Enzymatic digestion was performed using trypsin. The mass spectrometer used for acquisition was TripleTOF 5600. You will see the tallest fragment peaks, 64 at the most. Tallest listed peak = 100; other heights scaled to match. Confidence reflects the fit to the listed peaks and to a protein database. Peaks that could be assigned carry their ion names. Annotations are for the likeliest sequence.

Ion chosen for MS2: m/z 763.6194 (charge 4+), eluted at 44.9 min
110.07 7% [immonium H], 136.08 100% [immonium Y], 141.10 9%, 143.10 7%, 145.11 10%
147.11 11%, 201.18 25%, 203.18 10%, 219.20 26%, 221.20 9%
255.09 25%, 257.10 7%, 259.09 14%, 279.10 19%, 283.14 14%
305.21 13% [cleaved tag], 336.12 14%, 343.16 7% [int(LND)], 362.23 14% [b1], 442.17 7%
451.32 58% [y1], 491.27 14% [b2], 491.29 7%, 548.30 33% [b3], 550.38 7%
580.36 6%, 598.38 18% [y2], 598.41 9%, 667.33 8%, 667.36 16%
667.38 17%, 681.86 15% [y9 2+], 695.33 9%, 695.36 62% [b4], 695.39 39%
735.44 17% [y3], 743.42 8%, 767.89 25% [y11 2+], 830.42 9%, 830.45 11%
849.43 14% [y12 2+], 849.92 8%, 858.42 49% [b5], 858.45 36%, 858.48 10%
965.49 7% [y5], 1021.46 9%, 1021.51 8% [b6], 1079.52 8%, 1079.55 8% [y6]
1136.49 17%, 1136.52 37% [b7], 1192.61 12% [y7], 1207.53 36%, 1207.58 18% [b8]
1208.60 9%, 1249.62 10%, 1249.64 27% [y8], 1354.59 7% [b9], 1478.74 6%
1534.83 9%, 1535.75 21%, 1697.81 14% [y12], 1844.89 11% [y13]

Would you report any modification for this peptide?
Yes, it bears an iTRAQ 8-plex tag on the N-terminus and an iTRAQ 8-plex tag on K21.

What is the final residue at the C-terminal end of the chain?
K, lysine.

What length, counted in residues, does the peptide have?
It has 21 residues.

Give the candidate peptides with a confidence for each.
- [iTRAQ8plex]-GEGFYYDAFYGDLGLNDDHFK[iTRAQ8plex] (prob. 99%)

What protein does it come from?
threonine--tRNA ligase (Ahy_A05g025339, A0A445D857), residues 175 to 195; it is shared, with other genes numbering 2.